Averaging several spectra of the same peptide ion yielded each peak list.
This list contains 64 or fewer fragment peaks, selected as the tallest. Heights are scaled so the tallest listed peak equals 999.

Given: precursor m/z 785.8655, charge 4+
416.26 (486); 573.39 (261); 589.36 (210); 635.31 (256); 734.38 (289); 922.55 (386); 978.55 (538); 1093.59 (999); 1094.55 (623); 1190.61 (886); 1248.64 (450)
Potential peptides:
* AEQGGFSGPSATQSQAGGFQGPN[Deamidated]GSVTTVESAK, weak
Annotated peaks: b9^2 or y4-H2O (416.26), b6-NH3 (573.39), b8 (734.38), y10 (978.55), y11 (1093.59), y11 isotope (1094.55), y12 (1190.61)

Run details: Taxonomy: Escherichia coli. Acquired with HCD fragmentation. Low-resolution MS/MS; allow 0.5 m/z on fragment masses.